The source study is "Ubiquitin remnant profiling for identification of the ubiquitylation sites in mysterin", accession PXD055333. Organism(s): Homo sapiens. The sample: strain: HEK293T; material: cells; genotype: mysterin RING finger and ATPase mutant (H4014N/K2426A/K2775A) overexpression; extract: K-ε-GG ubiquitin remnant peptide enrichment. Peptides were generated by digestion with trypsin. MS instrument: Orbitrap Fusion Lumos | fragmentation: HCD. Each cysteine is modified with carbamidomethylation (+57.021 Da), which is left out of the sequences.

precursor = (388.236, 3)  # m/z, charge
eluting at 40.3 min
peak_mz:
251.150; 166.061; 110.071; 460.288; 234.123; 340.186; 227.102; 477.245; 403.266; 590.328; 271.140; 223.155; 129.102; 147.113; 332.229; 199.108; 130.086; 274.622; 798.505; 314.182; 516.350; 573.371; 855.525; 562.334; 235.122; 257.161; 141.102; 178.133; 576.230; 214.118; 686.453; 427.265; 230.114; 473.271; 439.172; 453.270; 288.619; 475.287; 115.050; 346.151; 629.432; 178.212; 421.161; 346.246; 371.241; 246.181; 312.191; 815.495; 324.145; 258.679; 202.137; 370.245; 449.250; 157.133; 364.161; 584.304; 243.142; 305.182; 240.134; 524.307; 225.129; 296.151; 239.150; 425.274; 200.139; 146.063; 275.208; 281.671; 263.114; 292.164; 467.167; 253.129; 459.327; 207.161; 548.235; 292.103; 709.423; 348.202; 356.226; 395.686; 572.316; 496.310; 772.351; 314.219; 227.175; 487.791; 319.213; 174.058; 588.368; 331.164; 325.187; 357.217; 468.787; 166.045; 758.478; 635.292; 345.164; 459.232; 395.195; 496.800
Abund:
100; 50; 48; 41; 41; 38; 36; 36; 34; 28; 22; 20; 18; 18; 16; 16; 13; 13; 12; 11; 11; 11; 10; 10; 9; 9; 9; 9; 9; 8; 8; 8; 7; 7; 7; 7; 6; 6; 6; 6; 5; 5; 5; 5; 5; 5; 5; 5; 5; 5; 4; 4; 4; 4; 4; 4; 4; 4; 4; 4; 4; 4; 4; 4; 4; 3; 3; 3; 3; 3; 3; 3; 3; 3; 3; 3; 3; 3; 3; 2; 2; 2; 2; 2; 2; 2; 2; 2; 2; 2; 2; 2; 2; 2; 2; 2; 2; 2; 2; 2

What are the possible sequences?
IHPELLAK(gg)K - almost certain

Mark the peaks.
147.11 -> y1, 460.29 -> y3, 573.37 -> y4, 686.45 -> y5, 815.50 -> y6, 251.15 -> b2, 348.20 -> b3, 477.25 -> b4, 590.33 -> b5, 129.10 -> y1-18, 130.09 -> y1-17, 371.24 -> y2-18, 459.23 -> b4-18, 572.32 -> b5-18, 223.16 -> a2, 449.25 -> a4, 562.33 -> a5, 340.19 -> int. PEL, 346.15 -> int. HPE-18, 364.16 -> int. HPE, 427.27 -> int. LAK(gg), 453.27 -> int. PELL, 524.31 -> int. PELLA, 110.07 -> Imm-H
Probably mixed in: HWDHLTQVK, charge 3, m/z 388.54; its peaks: 246.18 -> y2, 324.15 -> b2, 439.17 -> b3, 475.29 -> y4, 576.23 -> b4, 588.37 -> y5